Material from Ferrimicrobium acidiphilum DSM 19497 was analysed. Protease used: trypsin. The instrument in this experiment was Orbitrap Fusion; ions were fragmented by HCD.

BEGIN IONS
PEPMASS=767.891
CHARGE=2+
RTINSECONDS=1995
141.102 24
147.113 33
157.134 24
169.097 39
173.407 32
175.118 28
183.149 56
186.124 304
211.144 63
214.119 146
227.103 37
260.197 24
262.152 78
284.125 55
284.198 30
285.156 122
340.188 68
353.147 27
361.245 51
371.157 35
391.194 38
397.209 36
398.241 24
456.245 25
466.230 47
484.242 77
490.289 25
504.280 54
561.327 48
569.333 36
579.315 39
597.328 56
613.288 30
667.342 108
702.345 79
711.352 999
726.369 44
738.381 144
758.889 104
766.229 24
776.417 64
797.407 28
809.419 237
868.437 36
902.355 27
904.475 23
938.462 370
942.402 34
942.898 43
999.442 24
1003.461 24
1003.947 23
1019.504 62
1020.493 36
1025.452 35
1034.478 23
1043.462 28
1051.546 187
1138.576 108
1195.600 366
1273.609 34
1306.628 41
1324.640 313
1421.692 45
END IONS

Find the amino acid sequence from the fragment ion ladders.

With a charge of 2+, the precursor at m/z 767.891 amounts to 1533.767 Da as a neutral molecule.

y ions, from the C-terminus, starting at water plus a proton (19.018):
y1 175.118: +156.100 = R
y2 262.152: +87.034 = S
y3 391.194: +129.042 = E
y4 504.280: +113.086 = L/I
y5 667.342: +163.062 = Y
y6 738.381: +71.039 = A
y7 809.419: +71.038 = A
y8 938.462: +129.043 = E
y9 1051.546: +113.084 = L/I
y10 1138.576: +87.030 = S
y11 1195.600: +57.024 = G
y12 1324.640: +129.040 = E
y13 1421.692: +97.052 = P
How far from the last y ion to MH+? 113.08 = L/I

Start at 1.007 (a proton) and follow the b series from the N-terminus:
b2 211.144: +210.137 = tentatively L/I + P, order unknown
b3 340.188: +129.044 = E
b4 397.209: +57.021 = G
b5 484.242: +87.033 = S
b6 597.328: +113.086 = L/I
b7 726.369: +129.041 = E
b8 797.407: +71.038 = A
b9 868.437: +71.030 = A

We match the spectrum to LPEGSIEAAYLESR, calculated mass 1533.767 Da. Note that the steps do not separate L from I.

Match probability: 99%
Assigned peaks:
mz,ion
175.12,y1
183.15,a2
211.14,b2
227.10,internal-PE
262.15,y2
284.13,internal-PEG
340.19,b3
371.16,internal-PEGS
391.19,y3
397.21,b4
456.25,a5
466.23,b5-H2O
484.24,b5
504.28,y4
569.33,a6
579.32,b6-H2O
597.33,b6
613.29,internal-PEGSIE
667.34,y5
702.35,y13-H2O 2+
711.35,y13 2+
726.37,b7
738.38,y6
758.89,parent-H2O 2+
797.41,b8
809.42,y7
868.44,b9
938.46,y8
1051.55,y9
1138.58,y10
1195.60,y11
1306.63,y12-H2O
1324.64,y12
1421.69,y13